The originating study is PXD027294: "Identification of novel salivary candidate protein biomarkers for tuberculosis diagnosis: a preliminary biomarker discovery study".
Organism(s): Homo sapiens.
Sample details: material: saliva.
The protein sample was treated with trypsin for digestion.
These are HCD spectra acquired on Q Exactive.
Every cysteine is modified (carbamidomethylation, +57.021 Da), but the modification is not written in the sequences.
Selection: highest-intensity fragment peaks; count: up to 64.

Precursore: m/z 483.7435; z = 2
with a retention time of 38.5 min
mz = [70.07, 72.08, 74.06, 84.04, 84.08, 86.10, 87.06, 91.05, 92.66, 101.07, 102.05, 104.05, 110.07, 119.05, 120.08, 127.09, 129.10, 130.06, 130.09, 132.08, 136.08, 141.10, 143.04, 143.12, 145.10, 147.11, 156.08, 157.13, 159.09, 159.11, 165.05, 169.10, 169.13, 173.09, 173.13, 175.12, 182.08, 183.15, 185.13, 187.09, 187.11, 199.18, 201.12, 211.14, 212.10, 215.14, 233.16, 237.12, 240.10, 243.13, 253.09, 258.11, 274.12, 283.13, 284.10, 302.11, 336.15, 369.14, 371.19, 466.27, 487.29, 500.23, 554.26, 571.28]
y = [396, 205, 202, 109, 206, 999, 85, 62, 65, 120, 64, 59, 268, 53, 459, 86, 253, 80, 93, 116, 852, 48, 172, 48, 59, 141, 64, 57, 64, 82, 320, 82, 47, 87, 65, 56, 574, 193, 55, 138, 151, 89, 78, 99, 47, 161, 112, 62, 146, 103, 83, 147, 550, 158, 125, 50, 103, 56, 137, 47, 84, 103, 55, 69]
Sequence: LEQEIATY [favoured]
Assigned peaks: immonium T at 74.06, immonium E-18 at 84.04, immonium L/I at 86.10, immonium Q at 101.07, immonium E at 102.05, immonium Y at 136.08, y1 at 182.08, a2 at 215.14, b2 at 243.13, y2 at 283.13, y3-18 at 336.15, b3 at 371.19, b4 at 500.23